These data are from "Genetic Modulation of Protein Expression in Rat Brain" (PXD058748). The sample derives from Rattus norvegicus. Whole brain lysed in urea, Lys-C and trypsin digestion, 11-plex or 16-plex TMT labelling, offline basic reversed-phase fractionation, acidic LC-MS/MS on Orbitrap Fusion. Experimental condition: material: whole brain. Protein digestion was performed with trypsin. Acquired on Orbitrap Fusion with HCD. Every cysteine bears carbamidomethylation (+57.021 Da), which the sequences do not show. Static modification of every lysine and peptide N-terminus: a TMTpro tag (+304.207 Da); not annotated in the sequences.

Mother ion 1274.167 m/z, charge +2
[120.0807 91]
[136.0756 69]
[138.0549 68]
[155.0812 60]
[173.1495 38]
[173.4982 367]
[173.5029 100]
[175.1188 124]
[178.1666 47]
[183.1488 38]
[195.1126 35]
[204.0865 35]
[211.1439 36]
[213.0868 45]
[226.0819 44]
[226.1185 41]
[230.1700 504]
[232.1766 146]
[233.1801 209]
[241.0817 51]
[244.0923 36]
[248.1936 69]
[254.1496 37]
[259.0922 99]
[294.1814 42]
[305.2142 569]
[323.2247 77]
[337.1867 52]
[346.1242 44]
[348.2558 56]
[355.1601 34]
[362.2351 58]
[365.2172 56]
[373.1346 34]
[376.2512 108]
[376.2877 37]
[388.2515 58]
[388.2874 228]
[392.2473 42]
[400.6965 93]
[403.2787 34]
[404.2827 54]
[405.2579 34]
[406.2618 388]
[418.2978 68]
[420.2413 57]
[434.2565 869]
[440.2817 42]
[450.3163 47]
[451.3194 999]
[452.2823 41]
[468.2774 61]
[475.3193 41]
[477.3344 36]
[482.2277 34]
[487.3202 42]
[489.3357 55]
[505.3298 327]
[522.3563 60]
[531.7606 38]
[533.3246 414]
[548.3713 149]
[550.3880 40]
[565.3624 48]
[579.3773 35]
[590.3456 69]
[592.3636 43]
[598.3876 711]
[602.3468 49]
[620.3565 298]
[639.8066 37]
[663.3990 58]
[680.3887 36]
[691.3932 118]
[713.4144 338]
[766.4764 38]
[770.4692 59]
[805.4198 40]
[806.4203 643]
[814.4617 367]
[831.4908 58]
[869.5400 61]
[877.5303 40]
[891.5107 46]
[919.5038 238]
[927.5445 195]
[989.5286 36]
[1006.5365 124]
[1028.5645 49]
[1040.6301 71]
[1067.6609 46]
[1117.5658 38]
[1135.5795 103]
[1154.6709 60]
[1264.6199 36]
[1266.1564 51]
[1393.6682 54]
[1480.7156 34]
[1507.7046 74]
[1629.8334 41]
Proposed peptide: EVSADLSEEENLLTDFK (prob. 0.99)
Mods: only the fixed ones | Formula: C99[13C]14H181N21[15N]4O40 | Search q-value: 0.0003
Fragment annotation: 120.0807 = immonium F; 226.0819 = int. EN-H2O; 241.0817 = int. EE-H2O; 244.0923 = int. EN; 259.0922 = int. EE; 305.2142 = cleaved tag; 346.1242 = int. SEE; 373.1346 = int. EEN; 406.2618 = a1; 434.2565 = b1; 451.3194 = y1; 505.3298 = a2; 533.3246 = b2; 592.3636 = a3; 598.3876 = y2; 602.3468 = b3-H2O; 620.3565 = b3; 663.3990 = a4; 691.3932 = b4; 713.4144 = y3; 806.4203 = b5; 814.4617 = y4; 891.5107 = a6; 919.5038 = b6; 927.5445 = y5; 1006.5365 = b7; 1040.6301 = y6; 1117.5658 = b8-H2O; 1135.5795 = b8; 1154.6709 = y7; 1264.6199 = b9; 1393.6682 = b10; 1507.7046 = b11